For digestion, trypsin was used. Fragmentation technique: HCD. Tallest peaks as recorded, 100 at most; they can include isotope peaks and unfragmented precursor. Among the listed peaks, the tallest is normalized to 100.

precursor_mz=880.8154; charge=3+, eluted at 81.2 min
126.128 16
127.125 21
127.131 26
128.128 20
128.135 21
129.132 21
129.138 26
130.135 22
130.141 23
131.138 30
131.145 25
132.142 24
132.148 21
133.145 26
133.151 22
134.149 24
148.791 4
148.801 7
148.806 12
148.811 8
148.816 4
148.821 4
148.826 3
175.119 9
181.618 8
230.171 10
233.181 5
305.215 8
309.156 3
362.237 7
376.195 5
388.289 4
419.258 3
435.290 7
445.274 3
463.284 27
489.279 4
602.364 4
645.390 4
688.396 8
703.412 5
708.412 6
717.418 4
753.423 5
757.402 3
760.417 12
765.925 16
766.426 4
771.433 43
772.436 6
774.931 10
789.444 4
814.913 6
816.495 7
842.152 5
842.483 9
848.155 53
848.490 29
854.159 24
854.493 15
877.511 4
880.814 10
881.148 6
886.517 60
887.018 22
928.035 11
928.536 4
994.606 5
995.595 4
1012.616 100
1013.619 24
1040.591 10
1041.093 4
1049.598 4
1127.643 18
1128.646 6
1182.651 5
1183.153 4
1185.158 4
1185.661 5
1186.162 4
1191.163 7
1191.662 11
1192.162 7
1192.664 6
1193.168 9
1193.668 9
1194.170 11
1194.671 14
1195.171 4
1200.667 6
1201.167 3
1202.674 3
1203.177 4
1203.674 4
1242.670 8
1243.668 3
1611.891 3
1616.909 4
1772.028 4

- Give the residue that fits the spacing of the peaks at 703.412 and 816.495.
  The gap is 113.083, which matches leucine or isoleucine (L/I), residue mass 113.084.

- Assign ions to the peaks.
  175.119 y1, 376.195 y3, 489.279 y4, 602.364 y5, 703.412 y6, 816.495 y7, 1012.616 y9, 1127.643 y10, 1242.670 y11, 1772.028 y13, 886.517 y13++, 362.237 b1, 463.284 b2, 688.396 b4, 757.402 b8++, 814.913 b9++, 994.606 y9-H2O, 995.595 y9-NH3, 877.511 y13-H2O++, 928.035 y14-H3PO4++, 1040.591 y16-H3PO4++, 445.274 b2-H2O, 771.433 b5-H3PO4, 708.412 b8-H3PO4++, 765.925 b9-H3PO4++, 435.290 a2, 848.155 p-H3PO4+++, 880.814 p+++, 645.390 internal-PK(+304.21)D, 760.417 internal-PK(+304.21)DD, 305.215 cleaved tag, 126.128 reporter ion, 127.125 reporter ion, 127.131 reporter ion, 128.128 reporter ion, 128.135 reporter ion, 129.132 reporter ion, 129.138 reporter ion, 130.135 reporter ion, 130.141 reporter ion, 131.138 reporter ion, 131.145 reporter ion, 132.142 reporter ion, 132.148 reporter ion, 133.145 reporter ion, 133.151 reporter ion, 134.149 reporter ion, 766.426 b9-H3PO4++ iso1, 772.436 b5-H3PO4 iso1, 848.490 p-H3PO4+++ iso1, 881.148 p+++ iso1, 887.018 y13++ iso1, 928.536 y14-H3PO4++ iso1, 1013.619 y9 iso1, 1041.093 y16-H3PO4++ iso1, 1128.646 y10 iso1, 1243.668 y11 iso1

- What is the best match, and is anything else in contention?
  (+304.21)-GTPQT(+79.97)PK(+304.21)DDPVLTLLSNR
Reliability: 99%
Lower-ranked matches: none

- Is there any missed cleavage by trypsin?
  The chain stayed uncut after K7, which makes 1.

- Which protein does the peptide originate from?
  Metal transporter CNNM1 (Cnnm1, Q0GA42), residues 820 to 837.